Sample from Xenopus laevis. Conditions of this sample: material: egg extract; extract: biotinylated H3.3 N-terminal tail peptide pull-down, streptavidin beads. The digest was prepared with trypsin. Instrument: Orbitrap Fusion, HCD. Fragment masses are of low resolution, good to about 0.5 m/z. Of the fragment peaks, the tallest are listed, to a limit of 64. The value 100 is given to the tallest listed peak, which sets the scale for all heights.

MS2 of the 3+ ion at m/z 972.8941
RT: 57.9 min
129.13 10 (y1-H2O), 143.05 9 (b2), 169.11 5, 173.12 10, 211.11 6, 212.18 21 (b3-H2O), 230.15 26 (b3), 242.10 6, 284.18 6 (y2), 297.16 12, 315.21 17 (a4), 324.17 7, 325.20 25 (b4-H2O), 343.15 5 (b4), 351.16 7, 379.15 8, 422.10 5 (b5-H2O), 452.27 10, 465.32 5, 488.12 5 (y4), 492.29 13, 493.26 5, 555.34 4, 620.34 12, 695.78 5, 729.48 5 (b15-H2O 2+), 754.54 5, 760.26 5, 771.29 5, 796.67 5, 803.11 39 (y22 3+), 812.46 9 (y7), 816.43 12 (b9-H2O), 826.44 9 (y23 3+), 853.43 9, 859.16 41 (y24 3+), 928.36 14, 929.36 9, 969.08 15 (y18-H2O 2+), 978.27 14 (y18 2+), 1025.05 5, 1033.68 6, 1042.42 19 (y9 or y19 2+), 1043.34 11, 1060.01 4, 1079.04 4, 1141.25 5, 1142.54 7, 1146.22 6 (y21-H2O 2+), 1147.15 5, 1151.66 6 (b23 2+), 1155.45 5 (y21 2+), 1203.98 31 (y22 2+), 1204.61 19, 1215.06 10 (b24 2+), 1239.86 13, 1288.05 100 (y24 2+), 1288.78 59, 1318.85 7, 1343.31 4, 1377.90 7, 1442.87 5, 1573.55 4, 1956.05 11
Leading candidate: AASIPAPLIKPVVFAGKDVTEPVKGFHK 0.90
Modified residues: none; Chemical formula: C138H222N34O35; Precursor error: -1.1 ppm; Explained intensity: 57%; Bond coverage: 11 of 27; Neutral mass: 2915.660 Da; Residues whose order the peaks leave open: L8-K10, P11-E21, P22-V23, G25-F26, H27-K28